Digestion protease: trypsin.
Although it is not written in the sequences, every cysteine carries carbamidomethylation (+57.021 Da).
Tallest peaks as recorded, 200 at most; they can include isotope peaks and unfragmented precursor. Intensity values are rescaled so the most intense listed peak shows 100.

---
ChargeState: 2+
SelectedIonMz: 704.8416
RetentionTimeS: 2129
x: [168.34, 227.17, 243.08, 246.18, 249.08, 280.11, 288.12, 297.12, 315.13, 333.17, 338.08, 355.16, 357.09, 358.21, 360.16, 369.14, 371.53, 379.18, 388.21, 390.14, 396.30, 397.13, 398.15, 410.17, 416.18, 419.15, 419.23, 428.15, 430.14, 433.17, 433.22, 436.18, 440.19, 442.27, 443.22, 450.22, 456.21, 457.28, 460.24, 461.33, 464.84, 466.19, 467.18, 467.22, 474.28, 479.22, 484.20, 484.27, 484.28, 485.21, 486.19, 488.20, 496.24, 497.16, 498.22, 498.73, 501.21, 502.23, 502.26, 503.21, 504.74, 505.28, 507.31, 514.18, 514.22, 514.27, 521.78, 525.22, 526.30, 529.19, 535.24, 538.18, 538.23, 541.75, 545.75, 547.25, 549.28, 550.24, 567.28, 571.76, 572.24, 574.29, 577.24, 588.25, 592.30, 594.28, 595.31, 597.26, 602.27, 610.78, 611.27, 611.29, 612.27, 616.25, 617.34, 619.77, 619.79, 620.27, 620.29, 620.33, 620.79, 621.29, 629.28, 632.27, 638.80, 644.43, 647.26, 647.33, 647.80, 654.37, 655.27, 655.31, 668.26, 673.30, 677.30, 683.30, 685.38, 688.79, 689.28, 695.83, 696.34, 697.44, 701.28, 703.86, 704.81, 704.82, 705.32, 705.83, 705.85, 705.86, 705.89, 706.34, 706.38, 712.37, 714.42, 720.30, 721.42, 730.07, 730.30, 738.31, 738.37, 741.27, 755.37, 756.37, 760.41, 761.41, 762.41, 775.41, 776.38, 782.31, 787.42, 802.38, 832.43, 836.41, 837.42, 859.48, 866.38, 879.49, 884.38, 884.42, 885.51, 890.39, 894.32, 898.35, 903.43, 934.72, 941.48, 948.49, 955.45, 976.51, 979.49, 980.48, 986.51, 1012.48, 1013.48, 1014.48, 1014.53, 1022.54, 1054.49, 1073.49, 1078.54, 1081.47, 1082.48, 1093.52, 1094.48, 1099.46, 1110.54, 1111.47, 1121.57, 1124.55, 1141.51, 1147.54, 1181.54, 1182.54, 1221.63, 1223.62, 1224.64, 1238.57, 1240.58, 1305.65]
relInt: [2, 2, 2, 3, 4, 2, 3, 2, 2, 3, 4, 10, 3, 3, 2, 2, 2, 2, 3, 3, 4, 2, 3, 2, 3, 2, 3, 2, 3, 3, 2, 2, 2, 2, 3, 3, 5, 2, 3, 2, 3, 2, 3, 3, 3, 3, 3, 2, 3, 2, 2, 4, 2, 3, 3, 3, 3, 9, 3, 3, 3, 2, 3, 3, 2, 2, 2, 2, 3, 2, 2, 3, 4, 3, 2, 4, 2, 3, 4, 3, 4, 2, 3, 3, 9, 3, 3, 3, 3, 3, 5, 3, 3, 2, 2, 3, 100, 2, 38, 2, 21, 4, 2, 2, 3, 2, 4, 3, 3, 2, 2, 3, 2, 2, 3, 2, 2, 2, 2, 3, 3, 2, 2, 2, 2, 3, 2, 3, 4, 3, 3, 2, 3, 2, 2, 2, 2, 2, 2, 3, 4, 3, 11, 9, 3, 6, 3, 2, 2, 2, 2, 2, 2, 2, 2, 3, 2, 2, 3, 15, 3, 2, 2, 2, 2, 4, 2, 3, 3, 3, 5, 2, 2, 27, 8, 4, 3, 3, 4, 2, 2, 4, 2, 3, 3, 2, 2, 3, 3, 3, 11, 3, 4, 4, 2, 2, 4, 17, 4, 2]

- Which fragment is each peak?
  y2	246.18
int PEQ	355.16
int PEQE	484.20
int PEQE isotope	485.21
y8-NH3++	498.22
y8-NH3++ isotope	498.73
y4	505.28
y5-H2O	574.29
y5	592.30
y10-H2O++	610.78
y10-NH3++	611.27
y10-H2O++ isotope	611.29
y10++	619.79
y10++ isotope	620.29
y10++ 2nd isotope	620.79
y10++ 3rd isotope	621.29
int PEQEY	647.26
p-H2O++	695.83
p-H2O++ isotope	696.34
y6	755.37
y6 isotope	756.37
y7	884.42
y8	1012.48
y8 isotope	1013.48
y8 2nd isotope	1014.48
y9	1141.51
y10	1238.57

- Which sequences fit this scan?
    GIPEQEYSCVVK	very strong